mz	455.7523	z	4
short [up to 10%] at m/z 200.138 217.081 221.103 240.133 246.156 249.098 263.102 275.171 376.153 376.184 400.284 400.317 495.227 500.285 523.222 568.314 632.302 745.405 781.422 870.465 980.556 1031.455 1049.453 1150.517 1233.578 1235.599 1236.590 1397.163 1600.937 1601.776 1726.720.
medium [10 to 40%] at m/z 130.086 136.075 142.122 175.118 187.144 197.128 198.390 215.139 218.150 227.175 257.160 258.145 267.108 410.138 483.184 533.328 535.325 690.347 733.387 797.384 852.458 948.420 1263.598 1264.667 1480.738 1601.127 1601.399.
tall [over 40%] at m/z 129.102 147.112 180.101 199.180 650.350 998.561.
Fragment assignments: 147.112 (y1 +K), 218.150 (y2 +A), 533.328 (y5 +TTL), 745.405 (y7 +PD), 998.561 (y9 +PR), 568.314 (y10^2+ +H), 1264.667 (y11 +E), 690.347 (y12^2+ +D), 1480.738 (y13 +T), 227.175 (b2 +II), 129.102 (y1-H2O), 130.086 (y1-NH3), 200.138 (y2-H2O), 980.556 (y9-H2O), 199.180 (a2), 483.184 (internal TDEH)
Best hit: IIITDEHPRPDTTLAK
Reliability: near certain
Modifications: none
Molecular formula: C80H134N22O26
Error: -2.1 ppm
Matched intensity: 45%
Cleavages seen: 10 of 15
Taxon: Schistosoma mansoni
Observed mass: 1818.980 Da
Residues whose order the peaks leave open: P8-R9, P10-D11, T12-L14

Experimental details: Sample: Schistosoma mansoni. Sample conditions: material: esophageal fragment of adult worm; time: adult, 45 days after mouse infection. For digestion, trypsin was used. Instrument for these spectra: Q Exactive HF.